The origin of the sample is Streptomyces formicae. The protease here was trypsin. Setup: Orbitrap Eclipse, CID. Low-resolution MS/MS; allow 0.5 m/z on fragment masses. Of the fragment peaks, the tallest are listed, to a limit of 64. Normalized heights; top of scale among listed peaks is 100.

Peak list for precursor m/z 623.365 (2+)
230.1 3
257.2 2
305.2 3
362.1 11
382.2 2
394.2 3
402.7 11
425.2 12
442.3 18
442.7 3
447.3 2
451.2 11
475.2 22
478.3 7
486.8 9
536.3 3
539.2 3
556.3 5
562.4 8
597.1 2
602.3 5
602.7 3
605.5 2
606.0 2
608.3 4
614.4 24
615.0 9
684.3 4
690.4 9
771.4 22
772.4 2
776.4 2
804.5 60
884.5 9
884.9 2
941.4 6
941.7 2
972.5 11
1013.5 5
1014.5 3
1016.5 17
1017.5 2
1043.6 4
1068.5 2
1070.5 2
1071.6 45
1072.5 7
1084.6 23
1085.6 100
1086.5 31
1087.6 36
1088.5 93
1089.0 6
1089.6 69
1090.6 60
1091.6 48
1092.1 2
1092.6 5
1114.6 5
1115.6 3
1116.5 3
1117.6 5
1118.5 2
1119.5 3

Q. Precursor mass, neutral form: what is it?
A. 1244.715 Da; that is (m/z − 1.00728) times 2.

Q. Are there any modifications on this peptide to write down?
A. Modified: yes (a TMTpro tag on the N-terminus).

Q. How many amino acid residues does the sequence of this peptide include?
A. It has 9 residues.

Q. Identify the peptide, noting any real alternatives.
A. (+304.21)-GISQNPAVR (confidence 99%)

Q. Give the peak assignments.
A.
y2-17 257.2
b1 362.1
y4-17 425.2
y4 442.3
y8^2 442.7
a2 447.3
b2 475.2
y5-17 539.2
y5 556.3
b3 562.4
p-18^2 614.4
y6 684.3
b4 690.4
y7 771.4
y7 M+1 772.4
b5 804.5
y8 884.5
b7 972.5
a8 1043.6
b8 1071.6
b8 M+1 1072.5